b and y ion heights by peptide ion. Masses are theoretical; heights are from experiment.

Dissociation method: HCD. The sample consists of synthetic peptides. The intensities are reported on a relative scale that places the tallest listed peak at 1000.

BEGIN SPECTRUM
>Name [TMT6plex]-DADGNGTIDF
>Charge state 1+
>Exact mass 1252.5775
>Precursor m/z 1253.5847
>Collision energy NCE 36
• mass=345.197; relInt=650; assignment=b1
• mass=416.234; relInt=230; assignment=b2
• mass=531.261; relInt=1000; assignment=b3
• mass=588.283; relInt=180; assignment=b4
• mass=702.326; relInt=280; assignment=b5
• mass=759.347; relInt=300; assignment=b6
• mass=860.395; relInt=260; assignment=b7
• mass=973.479; relInt=40; assignment=b8
• mass=1088.506; relInt=140; assignment=b9
END SPECTRUM

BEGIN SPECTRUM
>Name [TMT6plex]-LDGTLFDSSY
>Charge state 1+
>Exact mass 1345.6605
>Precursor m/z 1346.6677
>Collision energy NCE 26
• mass=343.254; relInt=80; assignment=b1
• mass=458.281; relInt=430; assignment=b2
• mass=515.303; relInt=40; assignment=b3
• mass=616.350; relInt=180; assignment=b4
• mass=729.434; relInt=300; assignment=b5
• mass=876.503; relInt=300; assignment=b6
• mass=991.530; relInt=1000; assignment=b7
• mass=1078.562; relInt=220; assignment=b8
• mass=1165.594; relInt=210; assignment=b9
END SPECTRUM

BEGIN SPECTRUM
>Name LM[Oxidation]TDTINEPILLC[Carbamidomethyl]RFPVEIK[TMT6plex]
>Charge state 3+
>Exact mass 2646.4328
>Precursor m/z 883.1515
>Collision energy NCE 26
• mass=261.127; relInt=333; assignment=b2
• mass=857.518; relInt=1000; assignment=y12^2
• mass=979.061; relInt=833; assignment=y14^2
• mass=1035.603; relInt=167; assignment=y15^2
• mass=1086.127; relInt=167; assignment=y16^2
• mass=1194.164; relInt=500; assignment=y18^2
END SPECTRUM

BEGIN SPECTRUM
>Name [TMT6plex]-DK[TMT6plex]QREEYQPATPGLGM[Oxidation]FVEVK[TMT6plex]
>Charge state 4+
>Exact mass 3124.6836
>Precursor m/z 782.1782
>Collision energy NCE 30
• mass=345.197; relInt=50; assignment=b1
• mass=352.231; relInt=20; assignment=y4^2
• mass=376.276; relInt=610; assignment=y1
• mass=475.344; relInt=550; assignment=y2
• mass=512.612; relInt=60; assignment=b8^3
• mass=544.963; relInt=40; assignment=b9^3
• mass=558.332; relInt=20; assignment=b5^2
• mass=568.642; relInt=110; assignment=b10^3
• mass=602.325; relInt=150; assignment=b11^3
• mass=604.387; relInt=1000; assignment=y3
• mass=622.854; relInt=50; assignment=b6^2
• mass=653.683; relInt=140; assignment=b13^3
• mass=661.373; relInt=170; assignment=y10^2
• mass=691.377; relInt=90; assignment=b14^3
• mass=703.455; relInt=440; assignment=y4
• mass=710.385; relInt=310; assignment=b15^3
• mass=759.396; relInt=250; assignment=b16^3
• mass=768.415; relInt=340; assignment=b8^2
• mass=808.419; relInt=80; assignment=b17^3
• mass=808.753; relInt=60; assignment=y19^3
• mass=816.941; relInt=80; assignment=b9^2
• mass=841.442; relInt=40; assignment=b18^3
• mass=850.524; relInt=230; assignment=y5
• mass=852.459; relInt=350; assignment=b10^2
• mass=884.456; relInt=30; assignment=b19^3
• mass=902.983; relInt=790; assignment=b11^2
• mass=980.020; relInt=310; assignment=b13^2
• mass=1036.562; relInt=170; assignment=b14^2
• mass=1054.580; relInt=40; assignment=y7
• mass=1065.073; relInt=310; assignment=b15^2
• mass=1138.591; relInt=150; assignment=b16^2
• mass=1212.125; relInt=50; assignment=b17^2
• mass=1212.625; relInt=40; assignment=y19^2
• mass=1407.763; relInt=20; assignment=b7
END SPECTRUM

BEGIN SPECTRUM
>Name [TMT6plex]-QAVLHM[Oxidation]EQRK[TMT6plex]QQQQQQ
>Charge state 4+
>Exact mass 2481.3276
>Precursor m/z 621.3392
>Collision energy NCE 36
• mass=147.076; relInt=430; assignment=y1
• mass=275.135; relInt=60; assignment=y2
• mass=358.229; relInt=170; assignment=b1
• mass=389.742; relInt=370; assignment=b5^2
• mass=403.194; relInt=20; assignment=y3
• mass=429.266; relInt=570; assignment=b2
• mass=446.910; relInt=20; assignment=b9^3
• mass=463.260; relInt=80; assignment=b6^2
• mass=527.781; relInt=20; assignment=b7^2
• mass=528.334; relInt=920; assignment=b3
• mass=608.682; relInt=30; assignment=b11^3
• mass=614.646; relInt=50; assignment=y12^3
• mass=641.418; relInt=1000; assignment=b4
• mass=650.868; relInt=30; assignment=y8^2
• mass=651.368; relInt=150; assignment=b12^3
• mass=669.861; relInt=30; assignment=b9^2
• mass=694.054; relInt=190; assignment=b13^3
• mass=714.897; relInt=110; assignment=y9^2
• mass=736.741; relInt=320; assignment=b14^3
• mass=778.477; relInt=30; assignment=b5
• mass=779.418; relInt=250; assignment=y10^2
• mass=852.936; relInt=110; assignment=y11^2
• mass=921.466; relInt=50; assignment=y12^2
END SPECTRUM

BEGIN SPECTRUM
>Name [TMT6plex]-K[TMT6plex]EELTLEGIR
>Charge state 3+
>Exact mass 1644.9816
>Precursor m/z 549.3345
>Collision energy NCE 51
• mass=175.119; relInt=1000; assignment=y1
• mass=288.203; relInt=50; assignment=y2
• mass=294.179; relInt=20; assignment=y5^2
• mass=294.218; relInt=70; assignment=b1^2
• mass=345.224; relInt=560; assignment=y3
• mass=358.739; relInt=240; assignment=b2^2
• mass=423.260; relInt=910; assignment=b3^2
• mass=474.267; relInt=100; assignment=y4
• mass=479.802; relInt=310; assignment=b4^2
• mass=530.326; relInt=270; assignment=b5^2
• mass=586.868; relInt=30; assignment=b6^2
• mass=587.351; relInt=100; assignment=y5
• mass=587.428; relInt=40; assignment=b1
• mass=688.399; relInt=190; assignment=y6
• mass=716.471; relInt=50; assignment=b2
• mass=801.483; relInt=160; assignment=y7
• mass=845.513; relInt=70; assignment=b3
• mass=930.525; relInt=60; assignment=y8
• mass=958.597; relInt=40; assignment=b4
• mass=1059.568; relInt=60; assignment=y9
END SPECTRUM